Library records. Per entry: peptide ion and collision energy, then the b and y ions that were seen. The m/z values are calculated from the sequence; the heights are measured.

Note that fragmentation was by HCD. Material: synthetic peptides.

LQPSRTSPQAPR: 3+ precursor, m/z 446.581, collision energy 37
175.119:6 [y1]
242.150:7 [b2]
272.172:5 [y2]
284.664:2 [y5²⁺]
343.209:4 [y3]
456.754:2 [y8²⁺]
471.267:2 [y4]
500.270:6 [y9²⁺]
533.786:3 [b10²⁺]
548.797:100 [y10²⁺]
568.320:9 [y5]
612.826:2 [y11²⁺]
655.352:6 [y6]
756.400:11 [y7]

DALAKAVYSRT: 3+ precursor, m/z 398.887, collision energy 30
120.066:10 [y1]
187.071:34 [b2]
263.635:4 [y4²⁺]
300.155:8 [b3]
363.199:33 [y3]
371.193:5 [b4]
412.735:37 [y7²⁺]
448.253:20 [y8²⁺]
504.795:18 [y9²⁺]
526.262:76 [y4]
540.314:5 [y10²⁺]
570.325:12 [b6]
625.330:46 [y5]
669.393:3 [b7]
696.367:100 [y6]
824.462:19 [y7]
895.500:6 [y8]

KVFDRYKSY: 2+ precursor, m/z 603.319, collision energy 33
182.081:16 [y1]
228.171:5 [b2]
269.113:11 [y2]
397.208:4 [y3]
469.266:9 [b7²⁺]
512.782:11 [b8²⁺]
539.272:4 [y8²⁺]
716.373:17 [y5]
809.430:15 [b6]
831.400:13 [y6]
937.525:19 [b7]
978.468:100 [y7]
1077.536:51 [y8]

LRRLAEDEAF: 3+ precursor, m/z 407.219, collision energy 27
166.086:38 [y1]
237.123:2 [y2]
370.232:3 [b6²⁺]
427.746:56 [b7²⁺]
492.267:100 [b8²⁺]
527.786:44 [b9²⁺]

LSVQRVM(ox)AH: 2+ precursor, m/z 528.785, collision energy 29
156.077:100 [y1]
201.123:17 [b2]
227.114:29 [y2]
342.214:3 [b6²⁺]
374.149:10 [y3]
379.192:6 [y6²⁺]
415.731:4 [b7²⁺]
428.250:2 [b4]
428.727:33 [y7²⁺]
451.250:2 [b8²⁺]
472.243:65 [y8²⁺]
473.218:4 [y4]
584.352:12 [b5]
629.319:11 [y5]
683.420:14 [b6]
757.377:18 [y6]
830.455:26 [b7]
856.446:19 [y7]
901.492:45 [b8]
943.478:14 [y8]

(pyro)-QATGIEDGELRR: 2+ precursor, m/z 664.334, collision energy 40
175.119:100 [y1]
183.076:9 [b2]
284.124:35 [b3]
331.220:3 [y2]
341.146:65 [b4]
373.201:29 [y6²⁺]
437.723:6 [y7²⁺]
444.304:9 [y3]
454.230:9 [b5]
494.265:3 [y8²⁺]
522.775:9 [y9²⁺]
573.299:3 [y10²⁺]
630.368:9 [y5]
745.395:3 [y6]
874.438:3 [y7]
1153.548:3 [b11]

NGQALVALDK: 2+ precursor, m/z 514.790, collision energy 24
147.113:5 [y1]
172.072:17 [b2]
262.140:11 [y2]
300.130:41 [b3]
371.167:15 [b4]
375.224:10 [y3]
429.258:10 [y8²⁺]
446.261:36 [y4]
457.769:4 [y9²⁺]
484.251:6 [b5]
545.329:42 [y5]
583.320:3 [b6]
654.357:3 [b7]
658.413:49 [y6]
729.451:100 [y7]
767.441:1 [b8]
857.509:15 [y8]
914.531:9 [y9]